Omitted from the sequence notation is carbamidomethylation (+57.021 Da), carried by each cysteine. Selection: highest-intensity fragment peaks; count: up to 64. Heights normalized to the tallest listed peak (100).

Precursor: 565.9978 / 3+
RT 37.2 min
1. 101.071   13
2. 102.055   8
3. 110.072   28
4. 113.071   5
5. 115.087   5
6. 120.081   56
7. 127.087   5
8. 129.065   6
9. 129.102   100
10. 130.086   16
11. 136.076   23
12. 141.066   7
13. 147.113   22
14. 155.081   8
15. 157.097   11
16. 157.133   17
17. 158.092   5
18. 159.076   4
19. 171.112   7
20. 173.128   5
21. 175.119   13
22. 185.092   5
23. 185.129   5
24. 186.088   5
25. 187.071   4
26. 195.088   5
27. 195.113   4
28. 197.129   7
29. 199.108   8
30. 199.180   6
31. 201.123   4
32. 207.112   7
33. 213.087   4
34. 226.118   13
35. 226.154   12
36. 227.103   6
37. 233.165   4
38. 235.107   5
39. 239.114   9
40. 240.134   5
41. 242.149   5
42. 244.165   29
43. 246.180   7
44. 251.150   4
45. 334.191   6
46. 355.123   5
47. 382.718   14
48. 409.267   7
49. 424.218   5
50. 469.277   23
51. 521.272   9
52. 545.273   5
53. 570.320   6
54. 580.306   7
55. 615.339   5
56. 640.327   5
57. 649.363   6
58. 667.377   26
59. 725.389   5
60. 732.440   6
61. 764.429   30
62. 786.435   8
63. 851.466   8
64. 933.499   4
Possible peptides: {"KKQLSFISPPTPQPK": "99%"}
Formula: C79H130N20O21
Theoretical neutral mass: 1694.9719 Da
Share of listed intensity explained: 64%
Bonds covered: 9 of 14
Protein match: U4/U6 small nuclear ribonucleoprotein Prp3 (PRPF3, O43395)
Residues: 157-171
Order not fixed by the main ion series: Q3-F6, P12-Q13
What each peak is:
y1: 147.113
y2: 244.165
y4: 469.277
y5: 570.320
y6: 667.377
y6^2+: 334.191
y7: 764.429
y7^2+: 382.718
y8: 851.466
b2^2+: 129.102
b6: 732.440
y1-NH3: 130.086
y2-H2O: 226.154
y6-H2O: 649.363
SP-CO internal: 157.097
PT-CO internal: 171.112
LS-CO internal: 173.128
SP internal: 185.092
PP internal: 195.113
PT internal: 199.108
LS internal: 201.123
SF-CO internal: 207.112
PQ internal: 226.118
SF internal: 235.107
QL internal: 242.149
PTPQ internal: 424.218
PPTPQ internal: 521.272
imm. Q: 101.071
imm. F: 120.081

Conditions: The sample was obtained from Homo sapiens. Recorded for this sample: material: fibroblast cells; treatment: interleukin 1-beta; extract: nuclear protein fraction; method: data-dependent LC-MS/MS, Q Exactive, label-free. Proteolytic enzyme: trypsin. How were the ions fragmented? By HCD.